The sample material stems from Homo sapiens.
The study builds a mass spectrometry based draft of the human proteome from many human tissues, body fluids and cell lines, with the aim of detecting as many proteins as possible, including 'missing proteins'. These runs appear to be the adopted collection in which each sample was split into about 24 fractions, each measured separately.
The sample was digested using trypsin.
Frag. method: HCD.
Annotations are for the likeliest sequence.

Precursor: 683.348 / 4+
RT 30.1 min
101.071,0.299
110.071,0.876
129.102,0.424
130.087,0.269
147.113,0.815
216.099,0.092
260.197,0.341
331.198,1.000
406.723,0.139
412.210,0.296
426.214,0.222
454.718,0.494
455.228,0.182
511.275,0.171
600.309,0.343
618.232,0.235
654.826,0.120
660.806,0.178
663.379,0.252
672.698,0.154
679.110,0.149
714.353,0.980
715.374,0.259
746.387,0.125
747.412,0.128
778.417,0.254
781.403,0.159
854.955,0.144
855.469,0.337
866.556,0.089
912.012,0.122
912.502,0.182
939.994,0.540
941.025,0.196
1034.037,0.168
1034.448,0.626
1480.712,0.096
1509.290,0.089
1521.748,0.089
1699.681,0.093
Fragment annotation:
| m/z | ion |
|---|---|
| 147.113 | y1 |
| 260.197 | y2 |
| 663.379 | y6 |
| 939.994 | y17²⁺ |
| 600.309 | b5 |
| 714.353 | b6 |
| 426.214 | b7²⁺ |
| 454.718 | b8²⁺ |
| 129.102 | y1-H2O |
| 130.087 | y1-NH3 |
| 746.387 | y13-H2O²⁺ |
| 216.099 | internal SQ |
| 101.071 | immonium Q |
| 110.071 | immonium H |
Call: RLSNENHGIAQRIYGNQDTSSQLK picked at isotope +1
Posterior probability: 90%
PTMs: none
Monoisotopic mass: 2728.3641 Da
Bonds covered: 7 of 23
Protein: Inter-alpha-trypsin inhibitor heavy chain H2 (ITIH2, P19823)
Precursor neutral mass: 2729.363 Da (M+1 peak)
Stretches of unproven order: R1-E5, I9-D18, T19-Q22